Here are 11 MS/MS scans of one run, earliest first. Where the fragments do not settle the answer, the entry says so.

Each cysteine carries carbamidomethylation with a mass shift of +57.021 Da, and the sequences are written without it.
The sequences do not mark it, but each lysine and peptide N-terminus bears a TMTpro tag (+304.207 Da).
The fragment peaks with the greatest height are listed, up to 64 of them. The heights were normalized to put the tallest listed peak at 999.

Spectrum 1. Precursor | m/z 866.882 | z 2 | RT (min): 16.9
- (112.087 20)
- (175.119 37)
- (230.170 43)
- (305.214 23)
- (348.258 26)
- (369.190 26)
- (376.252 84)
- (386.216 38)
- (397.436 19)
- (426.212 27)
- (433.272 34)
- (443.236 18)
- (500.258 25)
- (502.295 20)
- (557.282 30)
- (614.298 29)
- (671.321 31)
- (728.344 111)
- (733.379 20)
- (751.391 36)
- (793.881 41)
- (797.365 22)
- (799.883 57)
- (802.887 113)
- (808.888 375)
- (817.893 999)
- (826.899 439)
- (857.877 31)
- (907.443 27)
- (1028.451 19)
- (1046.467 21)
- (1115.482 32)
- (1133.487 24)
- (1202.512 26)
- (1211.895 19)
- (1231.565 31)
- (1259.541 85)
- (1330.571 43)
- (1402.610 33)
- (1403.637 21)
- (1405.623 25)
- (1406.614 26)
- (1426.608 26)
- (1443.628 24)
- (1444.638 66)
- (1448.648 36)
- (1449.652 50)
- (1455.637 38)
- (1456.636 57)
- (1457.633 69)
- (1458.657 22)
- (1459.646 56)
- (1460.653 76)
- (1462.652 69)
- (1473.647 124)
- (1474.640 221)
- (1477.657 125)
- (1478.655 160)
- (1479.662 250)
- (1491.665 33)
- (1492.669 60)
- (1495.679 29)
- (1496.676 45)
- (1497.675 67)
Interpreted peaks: 175.119 = y1 +R, 386.216 = y4 +PGG, 443.236 = y5 +G, 500.258 = y6 +G, 557.282 = y7 +G, 614.298 = y8 +G, 671.321 = y9 +G, 728.344 = y10 +G, 376.252 = b1 +A, 433.272 = b2 +G, 751.391 = b6, 369.190 = y4-NH3, 426.212 = y5-NH3, 797.365 = y11-H3PO4, 1028.451 = y14-H3PO4, 1115.482 = y15-H3PO4, 1202.512 = y16-H3PO4, 1259.541 = y17-H3PO4, 502.295 = b3-H2O, 733.379 = b6-H2O, 907.443 = b8-H3PO4, 1403.637 = b16-H3PO4, 348.258 = a1, 817.893 = p-H3PO4++, 857.877 = p-H2O++, 112.087 = imm(R-NH3), 305.214 = intact tag
Top candidate: AGSSGSSS[Phospho]GGGGGGPGGR
Confidence in the match: 45%
Other candidates: AGS[Phospho]SGSSSGGGGGGPGGR 30%; AGSSGSS[Phospho]SGGGGGGPGGR 15%
The doubt is over which residue is modified.
Taxon: Homo sapiens | Measured neutral mass: 1731.749 Da

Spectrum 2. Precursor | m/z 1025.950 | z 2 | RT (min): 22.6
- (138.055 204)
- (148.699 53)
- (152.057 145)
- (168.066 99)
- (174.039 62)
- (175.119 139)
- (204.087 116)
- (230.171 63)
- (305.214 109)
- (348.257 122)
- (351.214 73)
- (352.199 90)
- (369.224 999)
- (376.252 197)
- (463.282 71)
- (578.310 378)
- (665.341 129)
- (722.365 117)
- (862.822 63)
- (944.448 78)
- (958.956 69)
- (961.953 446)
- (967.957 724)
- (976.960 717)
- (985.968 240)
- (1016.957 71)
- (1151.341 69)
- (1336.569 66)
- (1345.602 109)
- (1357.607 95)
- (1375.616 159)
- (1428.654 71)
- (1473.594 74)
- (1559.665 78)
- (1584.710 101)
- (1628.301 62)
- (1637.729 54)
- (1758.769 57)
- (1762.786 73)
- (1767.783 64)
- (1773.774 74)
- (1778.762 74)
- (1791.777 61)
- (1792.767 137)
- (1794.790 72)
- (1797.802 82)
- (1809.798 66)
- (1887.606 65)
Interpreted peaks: 175.119 = y1 +R, 369.224 = y3 +PP, 1473.594 = y15, 376.252 = b1 +A, 463.282 = b2 +S, 578.310 = b3 +D, 665.341 = b4 +S, 722.365 = b5 +G, 1428.654 = b13, 351.214 = y3-H2O, 352.199 = y3-NH3, 1375.616 = y15-H3PO4, 1584.710 = b15-H3PO4, 348.257 = a1, 976.960 = p-H3PO4++, 305.214 = intact tag
Top candidate: ASDSGPSSSSSSSSS[Phospho]PPR
Confidence in the match: 65%
Other candidates: other 35%
Measured neutral mass: 2049.885 Da

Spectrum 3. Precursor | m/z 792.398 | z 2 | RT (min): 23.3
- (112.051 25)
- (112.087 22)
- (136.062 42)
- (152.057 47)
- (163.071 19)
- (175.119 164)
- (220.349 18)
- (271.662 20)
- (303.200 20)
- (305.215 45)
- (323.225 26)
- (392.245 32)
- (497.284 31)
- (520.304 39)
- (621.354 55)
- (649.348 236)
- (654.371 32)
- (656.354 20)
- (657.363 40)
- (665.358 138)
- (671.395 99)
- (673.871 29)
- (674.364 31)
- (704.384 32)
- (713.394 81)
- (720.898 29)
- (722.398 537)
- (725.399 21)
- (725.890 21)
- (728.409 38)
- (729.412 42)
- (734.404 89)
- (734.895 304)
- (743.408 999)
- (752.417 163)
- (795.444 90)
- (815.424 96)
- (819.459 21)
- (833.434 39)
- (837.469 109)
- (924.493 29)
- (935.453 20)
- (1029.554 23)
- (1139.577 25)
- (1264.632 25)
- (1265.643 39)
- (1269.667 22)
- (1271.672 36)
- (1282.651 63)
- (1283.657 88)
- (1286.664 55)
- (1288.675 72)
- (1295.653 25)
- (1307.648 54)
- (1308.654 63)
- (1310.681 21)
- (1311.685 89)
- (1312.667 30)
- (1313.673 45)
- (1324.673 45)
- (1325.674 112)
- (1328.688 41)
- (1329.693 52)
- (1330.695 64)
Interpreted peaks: 175.119 = y1 +R, 671.395 = y6, 935.453 = y8 +PS[Phospho], 392.245 = b1 +S, 520.304 = b2 +Q, 649.348 = b3 +E, 654.371 = y6-NH3, 837.469 = y8-H3PO4, 815.424 = b5-H3PO4, 1311.685 = b10-H3PO4, 656.354 = b10-H3PO4++, 621.354 = a3, 743.408 = p-H3PO4++, 497.284 = int(PVGSR), 112.087 = imm(R-NH3), 305.215 = intact tag
Top candidate: SQEPS[Phospho]PVGSRR
Confidence in the match: 50%
Other candidates: SQEPSPVGS[Phospho]RR 45%
The doubt is over which residue is modified.
Taxon: Homo sapiens | Measured neutral mass: 1582.781 Da

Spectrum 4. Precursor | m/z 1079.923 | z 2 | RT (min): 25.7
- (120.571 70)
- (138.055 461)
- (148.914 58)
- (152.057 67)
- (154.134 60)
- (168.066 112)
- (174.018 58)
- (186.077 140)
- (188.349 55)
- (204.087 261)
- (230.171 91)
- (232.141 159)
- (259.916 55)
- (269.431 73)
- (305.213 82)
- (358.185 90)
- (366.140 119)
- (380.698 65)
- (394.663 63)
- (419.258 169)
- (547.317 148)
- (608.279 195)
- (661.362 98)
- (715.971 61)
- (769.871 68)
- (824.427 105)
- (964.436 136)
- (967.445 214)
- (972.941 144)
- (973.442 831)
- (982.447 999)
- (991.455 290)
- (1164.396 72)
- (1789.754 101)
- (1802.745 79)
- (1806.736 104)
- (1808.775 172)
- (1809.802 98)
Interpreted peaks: 232.141 = y2 +GR, 419.258 = b1 +N, 547.317 = b2 +Q, 661.362 = b4 +GG, 824.427 = b5 +Y, 358.185 = y4-H3PO4, 608.279 = y6-H3PO4, 305.213 = intact tag
Top candidate: NQGGYGGSSSSS[Phospho]SYGS[Phospho]GR
Confidence in the match: 25%
Other candidates: NQGGYGGS[Phospho]SSSSSYGS[Phospho]GR 15%; NQGGYGGSS[Phospho]SSSSYGS[Phospho]GR 15%; NQGGYGGSSS[Phospho]SSSYGS[Phospho]GR 15%; other 30%
The doubt is over which residue is modified.
Measured neutral mass: 2157.831 Da

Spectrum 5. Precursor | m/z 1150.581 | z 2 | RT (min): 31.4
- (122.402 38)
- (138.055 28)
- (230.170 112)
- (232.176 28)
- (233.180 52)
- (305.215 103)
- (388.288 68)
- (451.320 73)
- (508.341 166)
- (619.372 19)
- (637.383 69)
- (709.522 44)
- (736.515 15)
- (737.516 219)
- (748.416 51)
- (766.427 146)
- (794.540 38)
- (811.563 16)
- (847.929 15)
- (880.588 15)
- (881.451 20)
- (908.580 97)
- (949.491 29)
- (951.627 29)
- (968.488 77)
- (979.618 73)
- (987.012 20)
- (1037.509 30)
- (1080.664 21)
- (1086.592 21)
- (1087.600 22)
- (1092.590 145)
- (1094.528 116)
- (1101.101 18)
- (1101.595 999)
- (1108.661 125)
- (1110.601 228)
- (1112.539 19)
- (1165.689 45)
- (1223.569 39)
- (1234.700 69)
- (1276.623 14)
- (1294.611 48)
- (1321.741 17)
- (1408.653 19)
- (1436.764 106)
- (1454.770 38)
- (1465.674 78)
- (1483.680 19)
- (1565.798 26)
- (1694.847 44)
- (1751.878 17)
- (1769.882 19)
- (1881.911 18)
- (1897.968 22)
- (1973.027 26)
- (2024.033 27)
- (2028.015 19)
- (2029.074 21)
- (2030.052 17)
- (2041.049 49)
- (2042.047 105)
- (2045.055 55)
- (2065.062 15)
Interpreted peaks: 451.320 = y1 +K, 508.341 = y2 +G, 637.383 = y3 +E, 766.427 = y4 +E, 881.451 = y5 +D, 968.488 = y6 +S, 737.516 = b1 +K, 794.540 = b2 +G, 908.580 = b3 +N, 979.618 = b4 +A, 1108.661 = b5 +E, 1165.689 = b6 +G, 619.372 = y3-H2O, 748.416 = y4-H2O, 1037.509 = y7-H3PO4, 1094.528 = y8-H3PO4, 1223.569 = y9-H3PO4, 1294.611 = y10-H3PO4, 1408.653 = y11-H3PO4, 1465.674 = y12-H3PO4, 1234.700 = b7-H3PO4, 1321.741 = b8-H3PO4, 1436.764 = b9-H3PO4, 1565.798 = b10-H3PO4, 1694.847 = b11-H3PO4, 847.929 = b11-H3PO4++, 1751.878 = b12-H3PO4, 709.522 = a1, 880.588 = a3, 951.627 = a4, 1080.664 = a5, 1101.595 = p-H3PO4++, 305.215 = intact tag
Top candidate: KGNAEGS[Phospho]SDEEGK
Confidence in the match: 98%
Formula: C74[13C]21H158N19[15N]6O37P | Intensity explained: 70% | Taxon: Homo sapiens | Measured neutral mass: 2299.147 Da | Stretches of unproven order: none

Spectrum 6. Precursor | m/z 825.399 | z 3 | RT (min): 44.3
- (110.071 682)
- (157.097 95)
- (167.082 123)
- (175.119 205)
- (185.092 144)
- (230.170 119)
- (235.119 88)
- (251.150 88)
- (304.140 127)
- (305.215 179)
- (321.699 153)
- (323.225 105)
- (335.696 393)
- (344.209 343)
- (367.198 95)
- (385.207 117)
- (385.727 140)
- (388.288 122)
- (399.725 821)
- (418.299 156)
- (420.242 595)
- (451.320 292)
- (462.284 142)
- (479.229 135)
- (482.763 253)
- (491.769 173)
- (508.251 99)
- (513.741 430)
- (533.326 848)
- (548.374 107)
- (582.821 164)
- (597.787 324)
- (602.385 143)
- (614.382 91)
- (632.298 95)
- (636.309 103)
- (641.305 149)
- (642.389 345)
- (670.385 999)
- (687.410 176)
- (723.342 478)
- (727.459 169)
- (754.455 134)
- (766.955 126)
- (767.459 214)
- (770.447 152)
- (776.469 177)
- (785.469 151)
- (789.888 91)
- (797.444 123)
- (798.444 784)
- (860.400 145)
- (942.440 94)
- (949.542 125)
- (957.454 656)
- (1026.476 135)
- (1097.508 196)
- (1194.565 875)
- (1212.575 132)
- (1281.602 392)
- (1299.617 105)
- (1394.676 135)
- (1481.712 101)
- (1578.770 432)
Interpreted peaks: 175.119 = y1 +R, 508.251 = y4 +GFE, 636.309 = y5 +Q, 723.342 = y6 +S, 860.400 = y7 +H, 957.454 = y8 +P, 479.229 = y8++, 420.242 = b1 +D, 533.326 = b2 +L, 670.385 = b3 +H, 335.696 = b3++, 798.444 = b4 +Q, 399.725 = b4++, 491.769 = b6++ +PS, 1026.476 = y9-H3PO4, 513.741 = y9-H3PO4++, 1097.508 = y10-H3PO4, 1194.565 = y11-H3PO4, 597.787 = y11-H3PO4++, 1281.602 = y12-H3PO4, 641.305 = y12-H3PO4++, 1394.676 = y13-H3PO4, 1481.712 = y14-H3PO4, 1578.770 = y15-H3PO4, 789.888 = y15-H3PO4++, 482.763 = b6-H2O++, 582.821 = b8-H2O++, 642.389 = a3, 770.447 = a4, 157.097 = int(PS-CO), 167.082 = int(PS-H2O), 185.092 = int(PS), 235.119 = int(PH), 251.150 = int(LH), 385.207 = int(PSLS), 110.071 = imm(H), 305.215 = intact tag
Top candidate: DLHQPSLSPAS[Phospho]PHSQGFER
Confidence in the match: 98%
Formula: C98[13C]7H162N29[15N]2O36P | Intensity explained: 75% | Taxon: Homo sapiens | Measured neutral mass: 2473.175 Da | Stretches of unproven order: P5-S6, L7-S11, G16-E18

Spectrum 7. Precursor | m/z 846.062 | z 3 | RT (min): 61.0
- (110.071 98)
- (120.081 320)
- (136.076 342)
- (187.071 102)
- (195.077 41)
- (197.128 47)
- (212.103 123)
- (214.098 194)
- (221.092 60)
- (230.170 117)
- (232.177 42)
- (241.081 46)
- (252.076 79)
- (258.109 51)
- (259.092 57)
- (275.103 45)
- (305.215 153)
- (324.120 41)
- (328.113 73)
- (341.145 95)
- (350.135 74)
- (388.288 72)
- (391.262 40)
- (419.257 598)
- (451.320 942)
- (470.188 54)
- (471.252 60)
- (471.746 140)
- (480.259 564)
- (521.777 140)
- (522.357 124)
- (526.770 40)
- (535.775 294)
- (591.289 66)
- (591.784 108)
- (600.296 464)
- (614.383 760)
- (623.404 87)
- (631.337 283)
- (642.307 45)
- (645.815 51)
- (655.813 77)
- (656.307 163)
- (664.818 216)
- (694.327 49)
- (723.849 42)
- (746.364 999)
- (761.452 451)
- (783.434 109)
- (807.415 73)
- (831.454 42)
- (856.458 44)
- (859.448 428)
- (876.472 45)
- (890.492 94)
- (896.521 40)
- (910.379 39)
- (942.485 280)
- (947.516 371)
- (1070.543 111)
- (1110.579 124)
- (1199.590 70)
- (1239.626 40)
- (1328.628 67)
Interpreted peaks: 451.320 = y1 +K, 614.383 = y2 +Y, 761.452 = y3 +F, 890.492 = y4 +E, 947.516 = y5 +G, 1110.579 = y6 +Y, 1239.626 = y7 +E, 419.257 = b1 +N, 631.337 = b3 +PD, 746.364 = b4 +D, 859.448 = b5 +I, 942.485 = b6-H3PO4, 1070.543 = b7-H3PO4, 1199.590 = b8-H3PO4, 1328.628 = b9-H3PO4, 391.262 = a1, 831.454 = a5, 187.071 = int(GE), 221.092 = int(YG), 241.081 = int(EE-H2O), 258.109 = int(QE), 259.092 = int(EE), 328.113 = int(PDD), 350.135 = int(EYG), 120.081 = imm(F), 136.076 = imm(Y), 305.215 = intact tag
Top candidate: NPDDIT[Phospho]QEEYGEFYK
Confidence in the match: 99%
Formula: C98[13C]14H165N20[15N]4O40P | Intensity explained: 63% | Taxon: Homo sapiens | Measured neutral mass: 2535.164 Da | Stretches of unproven order: P2-D3, T6-E8

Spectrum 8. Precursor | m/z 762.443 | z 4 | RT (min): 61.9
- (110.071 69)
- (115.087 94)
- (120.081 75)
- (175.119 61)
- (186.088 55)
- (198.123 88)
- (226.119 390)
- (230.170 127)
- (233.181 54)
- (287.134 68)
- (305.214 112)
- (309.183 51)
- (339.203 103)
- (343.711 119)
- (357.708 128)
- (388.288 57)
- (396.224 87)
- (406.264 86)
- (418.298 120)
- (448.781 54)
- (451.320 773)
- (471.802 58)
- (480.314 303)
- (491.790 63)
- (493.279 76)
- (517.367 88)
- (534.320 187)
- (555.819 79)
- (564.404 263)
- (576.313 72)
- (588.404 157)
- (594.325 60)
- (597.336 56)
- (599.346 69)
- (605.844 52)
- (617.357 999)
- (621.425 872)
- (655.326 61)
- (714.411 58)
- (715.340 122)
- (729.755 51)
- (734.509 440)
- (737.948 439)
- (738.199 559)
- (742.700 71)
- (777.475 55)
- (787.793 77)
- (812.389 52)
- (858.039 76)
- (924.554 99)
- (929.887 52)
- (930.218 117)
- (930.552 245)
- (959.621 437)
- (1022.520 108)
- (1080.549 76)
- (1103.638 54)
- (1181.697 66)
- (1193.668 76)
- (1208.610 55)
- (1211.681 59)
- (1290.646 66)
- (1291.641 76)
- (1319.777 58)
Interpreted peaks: 175.119 = y1 +R, 418.298 = b1 +I, 517.367 = b2 +V, 588.404 = b3 +A, 858.039 = b12++, 737.948 = p-H3PO4++++, 305.214 = intact tag, 738.199 = p-H3PO4++++ M+1
Top candidate: IVAPGKGILAADES[Phospho]TGSIAKR
Confidence in the match: 40%
Other candidates: IVAPGKGILAADESTGS[Phospho]IAKR 25%; IVAPGKGILAADEST[Phospho]GSIAKR 20%
The doubt is over which residue is modified.
Taxon: Homo sapiens | Measured neutral mass: 3045.743 Da

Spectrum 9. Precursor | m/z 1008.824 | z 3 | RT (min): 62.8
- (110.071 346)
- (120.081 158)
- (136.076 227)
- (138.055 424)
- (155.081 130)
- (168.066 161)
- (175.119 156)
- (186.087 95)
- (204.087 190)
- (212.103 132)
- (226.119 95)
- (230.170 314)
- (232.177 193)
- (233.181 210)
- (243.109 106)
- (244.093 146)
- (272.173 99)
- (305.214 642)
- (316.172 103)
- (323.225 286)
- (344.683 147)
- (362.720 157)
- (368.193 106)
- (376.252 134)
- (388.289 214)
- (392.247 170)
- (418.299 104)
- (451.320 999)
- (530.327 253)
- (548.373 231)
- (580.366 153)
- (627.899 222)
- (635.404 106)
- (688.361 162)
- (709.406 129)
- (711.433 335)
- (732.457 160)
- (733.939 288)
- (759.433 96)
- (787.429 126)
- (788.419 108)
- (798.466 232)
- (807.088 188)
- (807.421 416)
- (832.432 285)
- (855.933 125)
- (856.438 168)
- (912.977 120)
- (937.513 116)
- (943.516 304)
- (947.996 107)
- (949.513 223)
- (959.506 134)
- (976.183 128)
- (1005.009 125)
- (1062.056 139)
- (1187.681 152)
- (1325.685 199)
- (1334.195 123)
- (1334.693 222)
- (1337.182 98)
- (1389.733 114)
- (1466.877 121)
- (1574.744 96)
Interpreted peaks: 451.320 = y1 +K, 580.366 = y2 +E, 709.406 = y3 +E, 627.899 = y5++ +KL, 1466.877 = y7 +PD, 733.939 = y7++, 798.466 = y8++ +E, 392.247 = b1 +S, 120.081 = imm(F), 305.214 = intact tag
Top candidate: SS[Phospho]QGS[Phospho]EFLEEPDKLEEK
Confidence in the match: 85%
Other candidates: other 15%
Formula: C107[13C]21H207N23[15N]6O49P2 | Intensity explained: 25% | Taxon: Homo sapiens | Measured neutral mass: 3023.450 Da | Stretches of unproven order: S2-E9, P11-D12, K13-L14

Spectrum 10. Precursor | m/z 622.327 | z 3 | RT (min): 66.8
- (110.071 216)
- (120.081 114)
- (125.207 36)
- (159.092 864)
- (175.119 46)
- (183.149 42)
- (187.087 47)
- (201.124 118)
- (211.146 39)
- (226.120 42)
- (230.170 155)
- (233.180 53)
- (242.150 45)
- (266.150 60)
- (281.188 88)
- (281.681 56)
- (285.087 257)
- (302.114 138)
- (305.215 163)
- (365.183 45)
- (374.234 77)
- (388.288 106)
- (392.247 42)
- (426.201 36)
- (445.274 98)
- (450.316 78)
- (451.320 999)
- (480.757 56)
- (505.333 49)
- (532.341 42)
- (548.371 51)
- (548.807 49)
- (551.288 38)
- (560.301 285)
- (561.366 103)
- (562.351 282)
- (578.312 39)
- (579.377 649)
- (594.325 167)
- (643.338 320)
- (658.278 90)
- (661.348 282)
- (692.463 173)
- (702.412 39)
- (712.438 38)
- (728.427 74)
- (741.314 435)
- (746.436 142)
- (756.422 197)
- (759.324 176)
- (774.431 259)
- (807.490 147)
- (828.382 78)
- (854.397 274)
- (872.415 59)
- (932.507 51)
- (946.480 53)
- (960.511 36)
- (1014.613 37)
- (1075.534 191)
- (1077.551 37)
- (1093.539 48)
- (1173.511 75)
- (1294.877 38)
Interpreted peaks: 451.320 = y1 +K, 579.377 = y2 +Q, 692.463 = y3 +I, 807.490 = y4 +D, 658.278 = b3 +S[Phospho]AD, 759.324 = b4 +T, 872.415 = b5 +L, 1173.511 = b7 +WD, 561.366 = y2-H2O, 562.351 = y2-NH3, 281.681 = y2-NH3++, 445.274 = b2-H3PO4, 560.301 = b3-H3PO4, 661.348 = b4-H3PO4, 741.314 = b4-H2O, 774.431 = b5-H3PO4, 854.397 = b5-H2O, 960.511 = b6-H3PO4, 1075.534 = b7-H3PO4, 242.150 = int(IQ), 302.114 = int(WD), 159.092 = imm(W), 305.215 = intact tag
Top candidate: S[Phospho]ADTLWDIQK
Confidence in the match: 99%
Formula: C68[13C]14H132N15[15N]4O27P | Intensity explained: 64% | Taxon: Homo sapiens | Measured neutral mass: 1863.959 Da | Stretches of unproven order: S1-D3

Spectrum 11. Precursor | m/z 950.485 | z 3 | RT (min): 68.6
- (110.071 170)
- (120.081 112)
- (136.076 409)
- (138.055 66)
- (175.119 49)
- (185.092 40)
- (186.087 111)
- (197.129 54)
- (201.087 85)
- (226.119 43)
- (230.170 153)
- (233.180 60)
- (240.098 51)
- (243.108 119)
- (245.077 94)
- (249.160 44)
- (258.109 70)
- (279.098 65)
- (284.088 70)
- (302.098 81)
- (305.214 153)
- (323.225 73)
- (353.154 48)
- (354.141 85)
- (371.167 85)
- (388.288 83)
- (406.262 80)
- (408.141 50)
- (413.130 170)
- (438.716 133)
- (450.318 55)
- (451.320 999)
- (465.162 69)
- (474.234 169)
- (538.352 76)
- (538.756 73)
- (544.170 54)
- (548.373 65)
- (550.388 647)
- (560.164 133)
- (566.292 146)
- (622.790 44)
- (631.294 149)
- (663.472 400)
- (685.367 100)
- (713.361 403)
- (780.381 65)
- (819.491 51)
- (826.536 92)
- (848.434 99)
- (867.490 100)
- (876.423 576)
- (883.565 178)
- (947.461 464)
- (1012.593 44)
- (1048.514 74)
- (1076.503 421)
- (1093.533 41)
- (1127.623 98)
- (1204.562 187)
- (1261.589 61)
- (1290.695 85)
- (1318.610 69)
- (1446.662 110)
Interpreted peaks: 451.320 = y1 +K, 550.388 = y2 +V, 663.472 = y3 +L, 826.536 = y4 +Y, 883.565 = y5 +G, 1012.593 = y6 +E, 1127.623 = y7 +D, 1290.695 = y8 +Y, 406.262 = b1 +T, 566.292 = b2 +C, 713.361 = b3 +F, 876.423 = b4 +Y, 947.461 = b5 +A, 1076.503 = b6 +E, 1204.562 = b7 +Q, 1261.589 = b8 +G, 1318.610 = b9 +G, 1446.662 = b10 +Q, 685.367 = a3, 848.434 = a4, 1048.514 = a6, 186.087 = int(QG), 201.087 = int(AE), 240.098 = int(EQ-H2O), 243.108 = int(QGG), 245.077 = int(DE), 258.109 = int(EQ), 279.098 = int(YD), 284.088 = int(DEG-H2O), 302.098 = int(DEG), 371.167 = int(QGGQ), 408.141 = int(YDE), 465.162 = int(YDEG), 120.081 = imm(F), 136.076 = imm(Y), 305.214 = intact tag
Top candidate: TCFYAEQGGQIYDEGYLVK
Confidence in the match: 99%
Formula: C117[13C]14H195N25[15N]4O39S | Intensity explained: 75% | Taxon: Homo sapiens | Measured neutral mass: 2848.433 Da | Stretches of unproven order: none

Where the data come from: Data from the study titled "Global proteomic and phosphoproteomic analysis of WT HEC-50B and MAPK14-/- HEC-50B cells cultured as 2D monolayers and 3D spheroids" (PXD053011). Biological source: Homo sapiens. The study asks how 3D spheroid culture, which mimics malignant peritoneal effusion, changes the proteome and phosphoproteome of high grade endometrial carcinoma cells, and whether the kinase MAPK14 (p38a) is needed for these changes. Wild type and MAPK14 knockout HEC-50B cells were grown as 2D monolayers or 3D spheroids for 12 days in biological triplicate, then TMTpro 16plex labelled and pooled. These runs are the phosphopeptide-enriched fractions of the pooled plex. Sample conditions: strain: HEC-50B; material: cells; time: 12 days culture; extract: phosphopeptides (Fe-NTA enrichment); mixed conditions: wild type and MAPK14 knockout, 2D monolayer and 3D spheroid; fraction: 4. Enzymatic digestion was performed using trypsin. Measured on Orbitrap Exploris 480 (HCD).